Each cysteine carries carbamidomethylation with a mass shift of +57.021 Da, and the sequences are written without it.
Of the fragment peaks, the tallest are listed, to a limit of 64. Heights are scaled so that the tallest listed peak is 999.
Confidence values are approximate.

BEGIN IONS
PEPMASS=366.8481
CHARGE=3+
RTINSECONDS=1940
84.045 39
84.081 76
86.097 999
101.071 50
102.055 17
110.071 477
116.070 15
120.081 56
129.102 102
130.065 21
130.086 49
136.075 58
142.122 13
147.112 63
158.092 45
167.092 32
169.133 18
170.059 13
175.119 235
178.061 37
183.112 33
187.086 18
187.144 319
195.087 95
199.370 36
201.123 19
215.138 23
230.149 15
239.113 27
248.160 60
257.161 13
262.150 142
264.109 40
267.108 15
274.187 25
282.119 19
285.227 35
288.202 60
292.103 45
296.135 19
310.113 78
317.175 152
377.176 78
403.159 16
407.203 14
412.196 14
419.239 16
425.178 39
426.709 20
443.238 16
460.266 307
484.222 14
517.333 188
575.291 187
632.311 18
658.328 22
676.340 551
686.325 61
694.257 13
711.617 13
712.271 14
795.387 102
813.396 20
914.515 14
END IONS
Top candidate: LDGHTDWVR
Estimated probability: 99%
Also possible: none close
Modifications: none
Formula: C48H71N15O15
Intensity explained: 61%
Bond coverage: 6 of 8
Fragment annotation: 86.10 -> imm(L/I), 676.34 -> y5, 110.07 -> imm(H), 460.27 -> y3, 175.12 -> y1, 575.29 -> y4, 795.39 -> y6-H2O, 195.09 -> GH internal, 310.11 -> DGH internal, 158.09 -> y1-NH3, 167.09 -> GH-CO internal, 239.11 -> HT internal, 274.19 -> y2, 658.33 -> y5-H2O, 426.71 -> y7-H2O^2+, 813.40 -> y6, 296.14 -> GHT internal, 201.12 -> a2, 403.16 -> TDW internal, 443.24 -> y3-NH3, 407.20 -> y6^2+, 484.22 -> y8-H2O^2+, 257.16 -> y2-NH3

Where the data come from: Organism(s): Schistosoma mansoni. Reanalysis of shotgun proteomics data from dissected esophageal fragments of adult Schistosoma mansoni worms, aimed at characterising esophageal gland proteins (such as MEG proteins) as potential vaccine antigens. The original design compared esophageal fragments with the posterior male body as a reference proteome. Experimental condition: material: esophageal fragment of adult worm; time: adult, 45 days after mouse infection. The peptides result from digestion with trypsin. For these measurements the instrument was Q Exactive HF.